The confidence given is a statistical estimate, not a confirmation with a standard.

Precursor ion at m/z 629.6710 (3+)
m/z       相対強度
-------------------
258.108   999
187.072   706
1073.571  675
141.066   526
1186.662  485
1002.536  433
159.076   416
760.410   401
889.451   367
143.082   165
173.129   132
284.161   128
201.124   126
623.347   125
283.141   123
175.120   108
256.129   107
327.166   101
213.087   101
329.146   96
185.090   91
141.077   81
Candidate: ADAAATTVIAIEHALTYR, firm
Elemental formula: C83H135N23O27
Theoretical neutral mass: 1885.9898 Da
Matched intensity: 81%
Cleavages seen: 10 of 17
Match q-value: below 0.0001
Precursor neutral mass: 1885.991 Da
Order not fixed by the main ion series: A1-D2, A5-V8, A14-Y17
Fragment matches: 175.120 y(1)+, 623.347 y(5)+, 760.410 y(6)+, 889.451 y(7)+, 1002.536 y(8)+, 1073.571 y(9)+, 1186.662 y(10)+, 187.072 b(2)+, 258.108 b(3)+, 329.146 b(4)+, 159.076 a(2)+, 143.082 internal AA, 173.129 internal TV-CO, 201.124 internal TV

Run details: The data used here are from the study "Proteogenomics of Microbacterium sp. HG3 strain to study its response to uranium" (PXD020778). Organism(s): Microbacterium sp. Protease used: trypsin. Spectra from Q Exactive HF.